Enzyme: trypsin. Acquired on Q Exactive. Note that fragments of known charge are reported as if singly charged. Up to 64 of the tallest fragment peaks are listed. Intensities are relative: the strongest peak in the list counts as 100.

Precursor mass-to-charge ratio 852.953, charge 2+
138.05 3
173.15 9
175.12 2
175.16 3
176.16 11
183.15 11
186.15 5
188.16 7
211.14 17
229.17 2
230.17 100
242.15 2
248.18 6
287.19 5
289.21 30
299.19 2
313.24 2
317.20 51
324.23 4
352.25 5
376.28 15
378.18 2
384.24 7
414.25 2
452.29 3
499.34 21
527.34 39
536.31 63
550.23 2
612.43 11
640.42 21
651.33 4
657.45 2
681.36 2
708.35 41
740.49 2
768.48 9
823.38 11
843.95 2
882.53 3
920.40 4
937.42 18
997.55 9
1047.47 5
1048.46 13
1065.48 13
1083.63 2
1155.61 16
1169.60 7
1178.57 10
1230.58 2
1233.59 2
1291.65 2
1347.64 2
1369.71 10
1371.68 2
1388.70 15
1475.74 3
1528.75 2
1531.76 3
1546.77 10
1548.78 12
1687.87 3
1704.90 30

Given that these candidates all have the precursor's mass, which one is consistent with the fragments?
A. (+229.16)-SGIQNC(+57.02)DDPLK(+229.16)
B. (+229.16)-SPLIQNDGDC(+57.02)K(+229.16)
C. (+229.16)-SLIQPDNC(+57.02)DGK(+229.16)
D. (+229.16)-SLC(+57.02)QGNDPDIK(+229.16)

Pick B, (+229.16)-SPLIQNDGDC(+57.02)K(+229.16). b and y ions matched to peaks: 3 for A, 18 for B, 7 for C and 3 for D.

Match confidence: 0.99
Matched peaks:
m/z 376.28: y1
m/z 536.31: y2
m/z 651.33: y3
m/z 708.35: y4
m/z 823.38: y5
m/z 937.42: y6
m/z 1065.48: y7
m/z 1178.57: y8
m/z 1291.65: y9
m/z 1388.70: y10
m/z 317.20: b1
m/z 414.25: b2
m/z 527.34: b3
m/z 640.42: b4
m/z 768.48: b5
m/z 882.53: b6
m/z 997.55: b7
m/z 1169.60: b9
m/z 920.40: y6-NH3
m/z 1047.47: y7-H2O
m/z 1048.46: y7-NH3
m/z 1371.68: y10-NH3
m/z 289.21: a1
m/z 499.34: a3
m/z 612.43: a4
m/z 740.49: a5
m/z 843.95: precursor-H2O^2+
m/z 1704.90: precursor
m/z 183.15: PL-CO internal
m/z 211.14: PL internal
m/z 242.15: IQ internal
m/z 324.23: PLI internal
m/z 452.29: PLIQ internal
m/z 681.36: PLIQND internal
m/z 230.17: cleaved tag